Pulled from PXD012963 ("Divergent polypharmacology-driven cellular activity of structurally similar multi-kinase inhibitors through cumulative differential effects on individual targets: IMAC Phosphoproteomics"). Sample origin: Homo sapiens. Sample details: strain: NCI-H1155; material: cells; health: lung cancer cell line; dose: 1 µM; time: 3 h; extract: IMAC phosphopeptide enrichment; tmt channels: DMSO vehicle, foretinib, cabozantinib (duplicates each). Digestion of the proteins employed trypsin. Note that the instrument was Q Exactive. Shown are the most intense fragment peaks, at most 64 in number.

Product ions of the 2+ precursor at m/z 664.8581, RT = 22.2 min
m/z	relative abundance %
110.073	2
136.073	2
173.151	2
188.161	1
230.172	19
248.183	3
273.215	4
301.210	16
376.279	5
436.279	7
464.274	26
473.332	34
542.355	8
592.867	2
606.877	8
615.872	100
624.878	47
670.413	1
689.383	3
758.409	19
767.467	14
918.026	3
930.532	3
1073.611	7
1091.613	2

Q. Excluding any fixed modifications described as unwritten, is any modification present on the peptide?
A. Yes. Reportable: a TMT 6/10/11-plex tag on the N-terminus, phosphorylation on S5 and a TMT 6/10/11-plex tag on K7.

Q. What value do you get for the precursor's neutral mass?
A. Subtract 1.00728 from the m/z and multiply the result by 2: 1327.702 Da.

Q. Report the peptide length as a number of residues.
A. 7 residues in total.

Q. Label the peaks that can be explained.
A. y1 +K(+229.16) 376.279, y2 +P 473.332, b1 +(+229.16)-A 301.210, b2 +Y 464.274, b4 +PQ 689.383, y3-H3PO4 542.355, y4-H3PO4 670.413, y5-H3PO4 767.467, y6-H3PO4 930.532, b5-H3PO4 758.409, a1 273.215, a2 436.279, precursor-H3PO4(2+) 615.872, whole tag 230.172

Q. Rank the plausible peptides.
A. (+229.16)-AYPQS(+79.97)PK(+229.16)
Probability: 99%

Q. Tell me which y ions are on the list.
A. y1 and y2.

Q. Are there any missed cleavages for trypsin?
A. Zero.